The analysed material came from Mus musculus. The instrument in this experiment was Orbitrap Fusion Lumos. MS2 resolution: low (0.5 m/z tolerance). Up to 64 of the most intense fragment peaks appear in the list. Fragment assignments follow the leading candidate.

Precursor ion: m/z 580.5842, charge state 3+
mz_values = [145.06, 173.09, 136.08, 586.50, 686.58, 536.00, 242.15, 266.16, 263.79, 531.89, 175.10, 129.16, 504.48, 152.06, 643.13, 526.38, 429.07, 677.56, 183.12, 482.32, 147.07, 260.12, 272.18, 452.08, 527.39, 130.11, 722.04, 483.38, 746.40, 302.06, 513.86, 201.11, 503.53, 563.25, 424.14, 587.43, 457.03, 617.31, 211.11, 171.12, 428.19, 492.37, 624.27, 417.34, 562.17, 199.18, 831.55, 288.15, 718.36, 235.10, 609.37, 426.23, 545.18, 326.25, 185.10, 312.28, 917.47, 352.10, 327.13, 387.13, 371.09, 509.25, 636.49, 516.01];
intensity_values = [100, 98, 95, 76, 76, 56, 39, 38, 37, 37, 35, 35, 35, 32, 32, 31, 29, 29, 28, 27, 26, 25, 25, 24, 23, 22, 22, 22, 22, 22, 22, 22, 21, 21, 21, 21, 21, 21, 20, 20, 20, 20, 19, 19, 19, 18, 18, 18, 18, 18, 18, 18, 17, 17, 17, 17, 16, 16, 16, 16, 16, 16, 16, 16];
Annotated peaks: 145.06 is a2; 173.09 is b2; 175.10 is y1; 242.15 is b3-H2O; 260.12 is b3; 352.10 is b8(2+); 624.27 is y5-H3PO4; 722.04 is y5
Call: TASLTSAASIDGS[Phospho]RS[Phospho]R
Certainty: doubtful
Also possible: TASLT[Phospho]S[Phospho]AASIDGSRSR - doubtful; TASLTS[Phospho]AAS[Phospho]IDGSRSR - doubtful; TAS[Phospho]LTS[Phospho]AASIDGSRSR - doubtful
The peaks do not settle the modification site.
Neutral mass: 1738.731 Da